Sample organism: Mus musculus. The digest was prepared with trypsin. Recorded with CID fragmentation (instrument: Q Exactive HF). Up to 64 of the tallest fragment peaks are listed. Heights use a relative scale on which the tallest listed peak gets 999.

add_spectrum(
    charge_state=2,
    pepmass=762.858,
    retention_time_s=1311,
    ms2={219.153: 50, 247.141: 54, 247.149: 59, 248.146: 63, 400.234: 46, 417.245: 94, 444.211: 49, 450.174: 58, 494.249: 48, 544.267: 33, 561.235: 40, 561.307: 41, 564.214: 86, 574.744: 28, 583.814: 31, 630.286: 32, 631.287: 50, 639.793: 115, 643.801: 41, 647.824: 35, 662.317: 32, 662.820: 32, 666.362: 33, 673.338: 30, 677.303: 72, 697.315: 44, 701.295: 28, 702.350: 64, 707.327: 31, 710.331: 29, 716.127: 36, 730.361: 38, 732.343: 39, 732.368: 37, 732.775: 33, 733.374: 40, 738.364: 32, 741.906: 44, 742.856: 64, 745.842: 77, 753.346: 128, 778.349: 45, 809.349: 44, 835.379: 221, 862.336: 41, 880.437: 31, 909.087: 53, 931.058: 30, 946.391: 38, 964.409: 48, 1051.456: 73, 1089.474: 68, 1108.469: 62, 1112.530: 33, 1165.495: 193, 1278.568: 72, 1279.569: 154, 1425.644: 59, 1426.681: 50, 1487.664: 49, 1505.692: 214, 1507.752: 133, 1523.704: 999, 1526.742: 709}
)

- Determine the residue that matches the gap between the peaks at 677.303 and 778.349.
  Between the peaks lies a gap of 101.046, matching threonine (T), for which the residue mass is 101.048.

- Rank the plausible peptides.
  {"VFLGGSEGTLNDC[+57.0215]R": "very high, 99%"}

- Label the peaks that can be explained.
  y3 (450.17) | y4 (564.21) | y5 (677.30) | y6 (778.35) | y7 (835.38) | y8 (964.41) | y9 (1051.46) | y10 (1108.47) | y11 (1165.50) | y12 (1278.57) | y12^2 (639.79) | y13 (1425.64) | b2 (247.14) | b4 (417.25) | b6 (561.31) | y8-18 (946.39) | y11-17^2 (574.74) | y12-17^2 (631.29) | a2 (219.15) | TLND internal (444.21)

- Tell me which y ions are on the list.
  y3, y4, y5, y6, y7, y8, y9, y10, y11, y12 and y13.